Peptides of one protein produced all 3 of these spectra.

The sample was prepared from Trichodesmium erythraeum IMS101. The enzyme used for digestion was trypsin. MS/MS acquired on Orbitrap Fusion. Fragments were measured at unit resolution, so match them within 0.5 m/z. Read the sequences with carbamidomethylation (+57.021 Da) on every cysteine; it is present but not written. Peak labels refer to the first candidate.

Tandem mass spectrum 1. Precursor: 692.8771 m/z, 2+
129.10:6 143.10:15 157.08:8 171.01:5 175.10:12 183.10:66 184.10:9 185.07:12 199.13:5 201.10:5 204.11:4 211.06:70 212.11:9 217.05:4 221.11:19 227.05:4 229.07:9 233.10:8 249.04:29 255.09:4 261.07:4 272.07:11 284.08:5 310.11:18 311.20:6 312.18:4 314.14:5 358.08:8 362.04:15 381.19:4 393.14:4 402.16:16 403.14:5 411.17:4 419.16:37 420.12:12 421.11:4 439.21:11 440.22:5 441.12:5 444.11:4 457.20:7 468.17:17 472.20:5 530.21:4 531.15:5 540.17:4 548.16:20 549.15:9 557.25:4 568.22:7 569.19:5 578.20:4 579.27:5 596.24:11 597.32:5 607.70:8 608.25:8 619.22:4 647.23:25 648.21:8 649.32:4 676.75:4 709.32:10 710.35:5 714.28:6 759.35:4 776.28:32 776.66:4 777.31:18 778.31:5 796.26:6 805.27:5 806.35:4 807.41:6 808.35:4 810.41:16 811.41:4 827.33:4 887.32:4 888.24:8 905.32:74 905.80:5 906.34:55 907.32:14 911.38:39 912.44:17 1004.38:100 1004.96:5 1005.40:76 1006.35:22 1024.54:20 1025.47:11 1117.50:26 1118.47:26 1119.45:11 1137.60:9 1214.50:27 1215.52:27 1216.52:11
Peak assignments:
| m/z | ion |
|---|---|
| 175.10 | y1 +R |
| 419.16 | y3 +PF |
| 548.16 | y4 +E |
| 647.23 | y5 +V |
| 776.28 | y6 +E |
| 905.32 | y7 +E |
| 1004.38 | y8 +V |
| 1117.50 | y9 +L |
| 1214.50 | y10 +P |
| 607.70 | y10^2 |
| 171.01 | b2 +AV |
| 381.19 | b4 +PL |
| 157.08 | y1-H2O |
| 402.16 | y3-NH3 |
| 530.21 | y4-H2O |
| 531.15 | y4-NH3 |
| 759.35 | y6-NH3 |
| 887.32 | y7-H2O |
| 888.24 | y7-NH3 |
| 143.10 | a2 |
| 403.14 | y3-NH3 isotope |
| 420.12 | y3 isotope |
| 549.15 | y4 isotope |
| 648.21 | y5 isotope |
Interpretation: AVPLVEEVEPFR
Conf.: 99%
Runners-up: nothing close

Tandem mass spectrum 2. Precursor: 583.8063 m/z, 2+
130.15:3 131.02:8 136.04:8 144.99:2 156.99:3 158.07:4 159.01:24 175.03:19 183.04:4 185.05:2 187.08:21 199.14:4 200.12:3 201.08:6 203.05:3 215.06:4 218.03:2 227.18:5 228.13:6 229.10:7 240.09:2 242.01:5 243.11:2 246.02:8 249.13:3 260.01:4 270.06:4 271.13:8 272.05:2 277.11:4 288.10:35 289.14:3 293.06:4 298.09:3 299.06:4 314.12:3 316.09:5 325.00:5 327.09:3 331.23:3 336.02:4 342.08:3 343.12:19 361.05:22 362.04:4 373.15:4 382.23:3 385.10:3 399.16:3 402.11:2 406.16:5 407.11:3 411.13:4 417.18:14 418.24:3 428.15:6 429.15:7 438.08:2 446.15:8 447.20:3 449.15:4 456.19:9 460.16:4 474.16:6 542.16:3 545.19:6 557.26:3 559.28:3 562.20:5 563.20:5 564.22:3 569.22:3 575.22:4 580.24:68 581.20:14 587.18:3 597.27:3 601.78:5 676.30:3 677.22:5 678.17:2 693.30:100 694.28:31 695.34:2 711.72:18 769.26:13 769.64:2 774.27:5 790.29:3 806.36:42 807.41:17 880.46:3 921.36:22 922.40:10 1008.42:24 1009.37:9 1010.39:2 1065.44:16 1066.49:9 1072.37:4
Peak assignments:
| m/z | ion |
|---|---|
| 175.03 | y1 +R |
| 288.10 | y2 +L |
| 417.18 | y3 +E |
| 580.24 | y4 +Y |
| 693.30 | y5 +L |
| 806.36 | y6 +I |
| 921.36 | y7 +D |
| 1008.42 | y8 +S |
| 1065.44 | y9 +G |
| 159.01 | b2 +TG |
| 246.02 | b3 +S |
| 361.05 | b4 +D |
| 474.16 | b5 +I |
| 587.18 | b6 +L |
| 156.99 | y1-H2O |
| 270.06 | y2-H2O |
| 271.13 | y2-NH3 |
| 399.16 | y3-H2O |
| 562.20 | y4-H2O |
| 563.20 | y4-NH3 |
| 676.30 | y5-NH3 |
| 343.12 | b4-H2O |
| 456.19 | b5-H2O |
| 569.22 | b6-H2O |
| 131.02 | a2 |
| 218.03 | a3 |
| 446.15 | a5 |
| 136.04 | Imm-Y |
| 362.04 | b4 isotope |
| 418.24 | y3 isotope |
| 581.20 | y4 isotope |
| 694.28 | y5 isotope |
| 807.41 | y6 isotope |
| 922.40 | y7 isotope |
| 1009.37 | y8 isotope |
| 1066.49 | y9 isotope |
Interpretation: TGSDILYELR
Conf.: 99%
Runners-up: nothing close

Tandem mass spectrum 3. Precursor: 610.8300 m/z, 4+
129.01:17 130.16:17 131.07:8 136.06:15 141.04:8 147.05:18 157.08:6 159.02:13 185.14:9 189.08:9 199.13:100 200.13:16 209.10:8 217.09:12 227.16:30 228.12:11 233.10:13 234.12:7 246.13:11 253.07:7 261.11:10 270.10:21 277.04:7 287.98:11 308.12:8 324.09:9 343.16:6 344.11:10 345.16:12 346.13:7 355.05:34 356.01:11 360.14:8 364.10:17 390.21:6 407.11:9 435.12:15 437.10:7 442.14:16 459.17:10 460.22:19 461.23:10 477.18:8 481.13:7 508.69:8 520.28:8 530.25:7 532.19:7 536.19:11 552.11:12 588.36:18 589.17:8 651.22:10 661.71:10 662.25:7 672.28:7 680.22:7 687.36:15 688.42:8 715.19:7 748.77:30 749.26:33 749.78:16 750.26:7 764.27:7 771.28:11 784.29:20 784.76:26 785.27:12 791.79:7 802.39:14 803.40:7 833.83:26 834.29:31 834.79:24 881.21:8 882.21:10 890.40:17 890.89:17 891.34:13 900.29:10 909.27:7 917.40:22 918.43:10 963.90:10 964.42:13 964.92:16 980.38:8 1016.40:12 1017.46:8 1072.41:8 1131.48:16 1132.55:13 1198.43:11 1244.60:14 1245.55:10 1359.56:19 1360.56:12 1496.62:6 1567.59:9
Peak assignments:
| m/z | ion |
|---|---|
| 147.05 | y1 +K |
| 246.13 | y2 +V |
| 345.16 | y3 +V |
| 460.22 | y4 +D |
| 588.36 | y5 +K |
| 687.36 | y6 +V |
| 802.39 | y7 +D |
| 917.40 | y8 +D |
| 459.17 | y8^2 |
| 1016.40 | y9 +V |
| 508.69 | y9^2 |
| 1131.48 | y10 +D |
| 1244.60 | y11 +L |
| 1359.56 | y12 +D |
| 1496.62 | y13 +H |
| 749.26 | y13^2 |
| 1567.59 | y14 +A |
| 784.29 | y14^2 |
| 834.29 | y15^2 +V |
| 890.89 | y16^2 +I |
| 964.42 | y17^2 +F |
| 715.19 | y19^3 +SE |
| 227.16 | b2 +II |
| 129.01 | y1-H2O |
| 209.10 | b2-H2O |
| 199.13 | a2 |
| 270.10 | a3 |
| 589.17 | y5 isotope |
| 688.42 | y6 isotope |
| 803.40 | y7 isotope |
| 918.43 | y8 isotope |
| 1017.46 | y9 isotope |
| 1132.55 | y10 isotope |
| 1245.55 | y11 isotope |
| 1360.56 | y12 isotope |
Interpretation: IIASEFIVAHDLDVDDVKDVVK
Conf.: 99%
Runners-up: nothing close

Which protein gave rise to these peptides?
RuBisCO accumulation factor 1 (raf1, Q10XM9).

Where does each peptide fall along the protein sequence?
TGSDILYELR (103-112), IIASEFIVAHDLDVDDVKDVVK (120-141), AVPLVEEVEPFR (249-260).

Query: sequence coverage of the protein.
The peptides include 44 of the 372 residues of the protein (12%).